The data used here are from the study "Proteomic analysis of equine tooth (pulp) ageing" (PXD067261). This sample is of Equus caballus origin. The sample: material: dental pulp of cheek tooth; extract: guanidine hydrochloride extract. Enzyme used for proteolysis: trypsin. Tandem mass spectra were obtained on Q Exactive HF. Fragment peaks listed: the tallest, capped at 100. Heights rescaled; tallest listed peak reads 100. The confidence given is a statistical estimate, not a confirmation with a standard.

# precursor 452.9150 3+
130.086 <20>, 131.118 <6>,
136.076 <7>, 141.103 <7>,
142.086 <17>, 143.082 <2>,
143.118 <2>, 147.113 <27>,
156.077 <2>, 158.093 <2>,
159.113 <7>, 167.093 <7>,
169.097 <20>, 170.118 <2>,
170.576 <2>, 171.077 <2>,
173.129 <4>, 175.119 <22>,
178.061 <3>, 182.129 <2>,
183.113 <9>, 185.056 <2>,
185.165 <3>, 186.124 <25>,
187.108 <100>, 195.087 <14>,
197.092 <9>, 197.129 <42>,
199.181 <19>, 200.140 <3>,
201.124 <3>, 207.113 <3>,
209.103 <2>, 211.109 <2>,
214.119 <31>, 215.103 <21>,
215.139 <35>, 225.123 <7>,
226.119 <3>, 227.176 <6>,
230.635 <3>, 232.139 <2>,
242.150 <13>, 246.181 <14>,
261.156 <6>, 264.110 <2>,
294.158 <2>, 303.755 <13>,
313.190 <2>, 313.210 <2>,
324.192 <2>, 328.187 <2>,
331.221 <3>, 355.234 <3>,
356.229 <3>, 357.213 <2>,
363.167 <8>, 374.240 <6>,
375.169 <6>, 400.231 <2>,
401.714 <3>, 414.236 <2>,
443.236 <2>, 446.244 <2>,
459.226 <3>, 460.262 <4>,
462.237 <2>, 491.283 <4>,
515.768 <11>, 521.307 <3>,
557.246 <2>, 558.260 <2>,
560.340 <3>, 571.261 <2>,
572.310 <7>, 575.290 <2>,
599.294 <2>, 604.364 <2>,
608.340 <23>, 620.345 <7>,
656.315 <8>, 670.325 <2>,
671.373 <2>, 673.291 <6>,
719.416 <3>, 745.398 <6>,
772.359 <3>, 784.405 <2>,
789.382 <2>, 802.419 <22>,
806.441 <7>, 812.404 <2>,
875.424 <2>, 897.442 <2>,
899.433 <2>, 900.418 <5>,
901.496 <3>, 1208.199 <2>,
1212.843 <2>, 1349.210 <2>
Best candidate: EIVNVGHSFQVK 0.99
Modified residues: none; Formula: C61H97N17O18; Matched intensity: 25%; Backbone bonds with an ion: 8 of 11; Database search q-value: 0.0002; Protein match: Carbonic anhydrase 1 (CA1, P00917); Protein's organism: Equus caballus; Observed mass: 1355.723 Da; Order not shown by the fragments: E1-N4
What each peak is: y1-NH3+ at 130.086, y1+ at 147.113, a2+ at 215.139, b2-H2O+ at 225.123, y2+ at 246.181, y4++ at 261.156, VGH internal at 294.158, b3-H2O+ at 324.192, y3-H2O+ at 356.229, y3-NH3+ at 357.213, SFQ internal at 363.167, y3+ at 374.240, y7++ at 401.714, SFQV internal at 462.237, y4+ at 521.307, y5+ at 608.340, y6+ at 745.398, y7-H2O+ at 784.405, y7+ at 802.419, y8+ at 901.496
Another precursor seems to contribute: DVLLQVDDERR, 3+, precursor 453.24. Ions: y1+ at 175.119, b2+ at 215.103, b3+ at 328.187, y2+ at 331.221, y3+ at 460.262, y4+ at 575.290, y6+ at 789.382